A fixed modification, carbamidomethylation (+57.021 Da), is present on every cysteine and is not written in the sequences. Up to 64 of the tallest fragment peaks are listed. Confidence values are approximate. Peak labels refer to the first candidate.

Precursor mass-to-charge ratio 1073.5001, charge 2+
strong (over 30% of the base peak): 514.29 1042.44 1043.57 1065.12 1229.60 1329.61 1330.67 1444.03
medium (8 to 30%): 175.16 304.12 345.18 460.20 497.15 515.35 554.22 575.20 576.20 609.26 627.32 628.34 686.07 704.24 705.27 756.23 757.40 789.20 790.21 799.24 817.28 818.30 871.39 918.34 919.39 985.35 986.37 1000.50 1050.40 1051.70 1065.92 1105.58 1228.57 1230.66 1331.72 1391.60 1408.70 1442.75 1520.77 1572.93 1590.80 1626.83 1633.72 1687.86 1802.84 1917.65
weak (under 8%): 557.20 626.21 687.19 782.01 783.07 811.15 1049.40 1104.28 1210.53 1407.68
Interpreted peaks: 514.29 is y4, 1042.44 is y9, 1329.61 is y11, 1228.57 is y10, 817.28 is b7, 627.32 is y5, 515.35 is y4 M+1, 704.24 is b6, 575.20 is b5, 175.16 is y1, 460.20 is b4, 918.34 is b8, 345.18 is b3, 1000.50 is y17-18^2+, 871.39 is y7, 705.27 is b6 M+1, 985.35 is y8, 1442.75 is y12, 628.34 is y5 M+1, 304.12 is y2, 609.26 is y5-18, 799.24 is b7-18, 497.15 is y4-17, 1210.53 is y10-18, 1104.28 is b9, 557.20 is b5-18
Proposed peptides:
1. KTDDDEITWGNDELPIER (confidence 99%)
Monoisotopic mass: 2144.9862 Da
Explained intensity: 41%
Cleavages seen: 13 of 17
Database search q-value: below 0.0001
Organism: Homo sapiens
Stretches of unproven order: K1-D3, D12-E13, P15-I16

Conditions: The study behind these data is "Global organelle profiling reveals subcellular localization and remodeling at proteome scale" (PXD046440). Organisms in this study: Homo sapiens and Human coronavirus OC43. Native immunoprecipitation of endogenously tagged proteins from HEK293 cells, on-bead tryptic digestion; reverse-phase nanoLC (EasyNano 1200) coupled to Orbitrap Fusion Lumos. Conditions of this sample: strain: HEK293; material: cells. Cleavage enzyme: trypsin. Spectra were recorded on Orbitrap Fusion Lumos using HCD fragmentation. Fragment m/z values are accurate only to about 0.5.